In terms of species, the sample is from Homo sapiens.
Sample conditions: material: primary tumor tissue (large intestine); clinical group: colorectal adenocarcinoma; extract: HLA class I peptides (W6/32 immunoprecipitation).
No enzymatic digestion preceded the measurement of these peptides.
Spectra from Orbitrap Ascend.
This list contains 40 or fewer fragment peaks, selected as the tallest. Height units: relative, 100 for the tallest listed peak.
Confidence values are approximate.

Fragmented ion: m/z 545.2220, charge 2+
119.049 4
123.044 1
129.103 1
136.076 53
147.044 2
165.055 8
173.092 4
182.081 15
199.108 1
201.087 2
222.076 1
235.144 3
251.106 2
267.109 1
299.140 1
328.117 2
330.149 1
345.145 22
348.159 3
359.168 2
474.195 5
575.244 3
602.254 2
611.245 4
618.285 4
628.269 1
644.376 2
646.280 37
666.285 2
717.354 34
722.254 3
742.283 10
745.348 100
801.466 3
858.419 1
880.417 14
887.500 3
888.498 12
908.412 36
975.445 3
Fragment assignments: 251.11: y2, 267.11: b2, 330.15: y3-H2O, 348.16: y3, 611.25: b5, 742.28: b6
Suggested sequence: HEETNMPTM
Certainty: strong
Also possible: -
Mods: none
Molecular formula: C43H68N12O17S2
Share of listed intensity explained: 5%
From protein: Serologically defined colon cancer antigen 8 (SDCCAG8, Q86SQ7)
Position in protein: 107-115
Protein's organism: Homo sapiens
Measured neutral mass: 1088.429 Da
Stretches of unproven order: H1-E2, E3-N5, T8-M9
Another precursor seems to contribute: RSDDTAVYY, 2+, precursor 545.25. Ions: 182.08: y1, 345.15: y2, 359.17: b3, 474.20: b4, 575.24: b5, 646.28: b6, 745.35: b7, 908.41: b8